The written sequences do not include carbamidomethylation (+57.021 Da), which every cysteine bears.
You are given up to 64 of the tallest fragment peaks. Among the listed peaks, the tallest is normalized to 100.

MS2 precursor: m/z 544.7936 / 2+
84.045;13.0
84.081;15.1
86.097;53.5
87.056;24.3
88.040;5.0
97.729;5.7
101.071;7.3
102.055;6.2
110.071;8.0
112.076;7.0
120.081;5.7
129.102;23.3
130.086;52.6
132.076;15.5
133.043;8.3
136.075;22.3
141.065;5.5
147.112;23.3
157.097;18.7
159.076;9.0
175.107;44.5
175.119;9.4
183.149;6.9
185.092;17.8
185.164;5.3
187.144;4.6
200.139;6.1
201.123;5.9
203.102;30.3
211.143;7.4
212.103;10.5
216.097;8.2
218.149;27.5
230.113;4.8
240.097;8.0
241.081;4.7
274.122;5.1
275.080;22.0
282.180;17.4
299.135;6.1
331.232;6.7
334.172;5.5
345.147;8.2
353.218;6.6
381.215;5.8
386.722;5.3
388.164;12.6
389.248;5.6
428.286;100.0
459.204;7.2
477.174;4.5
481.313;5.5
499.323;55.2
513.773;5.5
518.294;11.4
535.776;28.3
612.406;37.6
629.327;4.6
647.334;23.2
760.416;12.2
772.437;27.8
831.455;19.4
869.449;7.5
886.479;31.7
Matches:
1. TTNCLAPLAK - 99%
Elemental formula: C46H81N13O15S
Calculated monoisotopic mass: 1087.5696 Da
Precursor error: +2.8 ppm
Intensity explained: 69%
Cleavages seen: 8 of 9
Specificity: one end was not made by the enzyme
Residues whose order the peaks leave open: none
Ions assigned: 147.112 -> y1 | 218.149 -> y2 | 331.232 -> y3 | 428.286 -> y4 | 499.323 -> y5 | 612.406 -> y6 | 772.437 -> y7 | 386.722 -> y7^2+ | 886.479 -> y8 | 203.102 -> b2 | 477.174 -> b4 | 129.102 -> y1-H2O | 130.086 -> y1-NH3 | 200.139 -> y2-H2O | 201.123 -> y2-NH3 | 869.449 -> y8-NH3 | 185.092 -> b2-H2O | 299.135 -> b3-H2O | 175.107 -> a2 | 183.149 -> PL-CO internal | 211.143 -> PL internal | 216.097 -> TN internal | 274.122 -> CL internal | 275.080 -> NC internal | 282.180 -> LAP internal | 353.218 -> APLA internal | 388.164 -> NCL internal | 459.204 -> NCLA internal | 84.081 -> Imm-K-NH3 | 86.097 -> Imm-L/I | 87.056 -> Imm-N | 133.043 -> Imm-C(cam)

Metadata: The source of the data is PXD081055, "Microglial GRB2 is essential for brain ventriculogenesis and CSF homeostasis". The sample material stems from Mus musculus. Conditions of this sample: material: whole brain; genotype: wild type (Grb2 fl/fl control). Protease: trypsin. The mass spectrometer used was Q Exactive Plus, with HCD as the fragmentation method.